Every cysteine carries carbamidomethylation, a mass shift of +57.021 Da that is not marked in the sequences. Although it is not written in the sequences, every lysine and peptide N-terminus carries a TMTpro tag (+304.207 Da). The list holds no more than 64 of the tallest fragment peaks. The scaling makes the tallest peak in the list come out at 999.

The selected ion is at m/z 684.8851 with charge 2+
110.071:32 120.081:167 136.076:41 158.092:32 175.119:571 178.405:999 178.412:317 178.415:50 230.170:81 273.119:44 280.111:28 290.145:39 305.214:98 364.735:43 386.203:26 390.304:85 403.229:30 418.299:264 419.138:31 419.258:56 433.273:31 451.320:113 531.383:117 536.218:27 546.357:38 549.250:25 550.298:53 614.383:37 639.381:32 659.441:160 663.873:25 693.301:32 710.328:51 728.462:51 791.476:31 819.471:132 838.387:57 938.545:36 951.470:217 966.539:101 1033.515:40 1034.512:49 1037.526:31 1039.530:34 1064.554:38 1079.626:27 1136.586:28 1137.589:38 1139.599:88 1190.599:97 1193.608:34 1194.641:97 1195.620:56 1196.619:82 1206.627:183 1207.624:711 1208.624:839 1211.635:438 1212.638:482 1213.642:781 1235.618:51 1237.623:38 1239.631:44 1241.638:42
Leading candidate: ILQCFLDR
Match probability: 99%
PTMs: only the fixed ones; Molecular formula: C55[13C]7H102N14[15N]2O16S; Calculated mass: 1367.7556 Da; Error: +0.0 ppm; Cleavages seen: 7 of 7; Species: Homo sapiens
Ion assignments:
110.071 32 none
120.081 167 immonium F
136.076 41 none
158.092 32 y1-NH3
175.119 571 y1
178.405 999 none
178.412 317 none
178.415 50 none
230.170 81 none
273.119 44 y2-NH3
280.111 28 none
290.145 39 y2
305.214 98 cleaved tag
364.735 43 none
386.203 26 y3-NH3
390.304 85 a1
403.229 30 y3
418.299 264 b1
419.138 31 none
419.258 56 none
433.273 31 none
451.320 113 none
531.383 117 b2
536.218 27 internal CFLD
546.357 38 none
549.250 25 internal LQCF
550.298 53 y4
614.383 37 none
639.381 32 none
659.441 160 b3
663.873 25 none
693.301 32 y5-NH3
710.328 51 y5
728.462 51 none
791.476 31 a4
819.471 132 b4
838.387 57 y6
938.545 36 a5
951.470 217 y7
966.539 101 b5
1033.515 40 none
1034.512 49 none
1037.526 31 none
1039.530 34 none
1064.554 38 none
1079.626 27 b6
1136.586 28 none
1137.589 38 none
1139.599 88 none
1190.599 97 none
1193.608 34 none
1194.641 97 b7
1195.620 56 none
1196.619 82 none
1206.627 183 none
1207.624 711 none
1208.624 839 none
1211.635 438 none
1212.638 482 none
1213.642 781 none
1235.618 51 none
1237.623 38 none
1239.631 44 none
1241.638 42 none

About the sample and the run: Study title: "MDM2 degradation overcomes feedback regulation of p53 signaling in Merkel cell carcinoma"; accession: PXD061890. Origin (species): Homo sapiens. Digestion of the proteins employed trypsin. Spectra from Orbitrap Fusion Lumos, fragmentation method HCD.